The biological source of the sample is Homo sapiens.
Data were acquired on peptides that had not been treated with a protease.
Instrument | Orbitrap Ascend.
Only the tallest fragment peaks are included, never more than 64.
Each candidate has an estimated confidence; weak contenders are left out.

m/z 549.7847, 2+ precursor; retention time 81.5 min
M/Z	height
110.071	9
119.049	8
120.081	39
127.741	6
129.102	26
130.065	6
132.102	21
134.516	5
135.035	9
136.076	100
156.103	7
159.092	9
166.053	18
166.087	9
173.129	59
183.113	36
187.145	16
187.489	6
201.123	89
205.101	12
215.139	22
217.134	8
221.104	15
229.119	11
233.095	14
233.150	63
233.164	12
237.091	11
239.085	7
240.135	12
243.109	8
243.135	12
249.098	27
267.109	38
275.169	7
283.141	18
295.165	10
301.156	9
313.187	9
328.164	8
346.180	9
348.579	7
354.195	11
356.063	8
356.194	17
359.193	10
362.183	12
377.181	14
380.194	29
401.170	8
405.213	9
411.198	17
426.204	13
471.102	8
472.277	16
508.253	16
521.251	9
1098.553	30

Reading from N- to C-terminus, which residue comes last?
Leucine or isoleucine, i.e. L/I.

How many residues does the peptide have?
It has 9 residues.

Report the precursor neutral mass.
The neutral mass is 1097.555 Da, from (m/z − 1.00728) × 2.

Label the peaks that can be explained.
mz,ion
110.071,Imm-H
132.102,y1
215.139,y2-H2O
233.150,y2
249.098,b2-H2O
267.109,b2
346.180,y3-H2O
356.194,int(IQN)
362.183,b3-H2O
380.194,b3
508.253,b4

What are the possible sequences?
EHIQNIMTL
How sure: high

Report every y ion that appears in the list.
y1 and y2.

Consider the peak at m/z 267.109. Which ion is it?
mz=267.109; ion=b2; description=the first 2 residues (EH), charge 1+

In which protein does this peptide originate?
Protein Hook homolog 1 (HOOK1, Q9UJC3), residues 136 to 144.